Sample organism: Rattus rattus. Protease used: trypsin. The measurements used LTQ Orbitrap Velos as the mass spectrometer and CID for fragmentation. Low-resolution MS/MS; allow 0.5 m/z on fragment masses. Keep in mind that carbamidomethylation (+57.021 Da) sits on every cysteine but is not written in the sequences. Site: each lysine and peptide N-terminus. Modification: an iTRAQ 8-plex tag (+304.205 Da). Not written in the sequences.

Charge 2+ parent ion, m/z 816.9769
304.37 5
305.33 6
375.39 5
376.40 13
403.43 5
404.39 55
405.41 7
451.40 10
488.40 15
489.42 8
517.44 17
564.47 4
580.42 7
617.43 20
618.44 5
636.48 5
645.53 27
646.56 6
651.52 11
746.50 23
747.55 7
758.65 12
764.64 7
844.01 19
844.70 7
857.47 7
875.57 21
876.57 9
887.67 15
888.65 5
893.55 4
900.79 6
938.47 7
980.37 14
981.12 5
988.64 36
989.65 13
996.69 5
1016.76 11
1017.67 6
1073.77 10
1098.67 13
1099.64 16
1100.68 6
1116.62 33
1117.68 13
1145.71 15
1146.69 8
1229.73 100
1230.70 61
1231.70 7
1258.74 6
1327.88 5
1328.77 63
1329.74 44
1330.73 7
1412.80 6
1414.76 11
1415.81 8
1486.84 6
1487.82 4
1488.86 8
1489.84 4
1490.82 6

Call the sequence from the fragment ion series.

The precursor sits at m/z 816.9769 with charge 2+, so the neutral mass is 1631.939 Da.

y ions in order from the C-terminus, measured from water plus a proton (19.018):
y ion 375.39: +356.37 = a stretch of undetermined residues
y ion 488.40: +113.01 = L/I
y ion 617.43: +129.03 = E
y ion 746.50: +129.07 = E
y ion 875.57: +129.07 = E
y ion 988.64: +113.07 = L/I
y ion 1116.62: +127.98 = Q
y ion 1229.73: +113.11 = L/I
Gap from the last y ion to MH+: 403.22 = V with the terminal +304.21

The b series goes from the N-terminus, and its starting value is a proton (1.007):
b1 404.39: +403.38 = V with the terminal +304.21
b2 517.44: +113.05 = L/I
b3 645.53: +128.09 = Q
b4 758.65: +113.12 = L/I
b5 887.67: +129.02 = E
b6 1016.76: +129.09 = E
b7 1145.71: +128.95 = E
b8 1258.74: +113.03 = L/I
Difference between MH+ less water and the last b ion: 356.20 = a stretch of undetermined residues

What the steps support is VLQLEEEL<gap 356.37>; they leave the rest open. L = Leu or Ile.

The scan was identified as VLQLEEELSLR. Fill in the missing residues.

- SLR: calculated 356.217, observed 356.37
Whole peptide: calculated 1631.940 Da, measured 1631.939.

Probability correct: 99%
Ion assignments: 1229.73: y10, 1328.77: b9-NH3, 1230.70: y10 isotope, 404.39: b1, 1329.74: b9-NH3 isotope, 988.64: y8, 1116.62: y9, 645.53: b3, 746.50: y6, 875.57: y7, 617.43: y5, 517.44: b2, 1099.64: y9-NH3, 1145.71: b7, 887.67: b5, 488.40: y4, 1098.67: y9-H2O, 1117.68: y9 isotope, 989.65: y8 isotope, 376.40: a1, 758.65: b4, 1016.76: b6, 876.57: y7 isotope, 1146.69: b7 isotope, 747.55: y6 isotope, 857.47: y7-H2O, 405.41: b1 isotope, 646.56: b3 isotope, 1100.68: y9-NH3 isotope, 1017.67: b6 isotope, 1258.74: b8, 1327.88: b9-H2O, 618.44: y5 isotope, 375.39: y3, 888.65: b5 isotope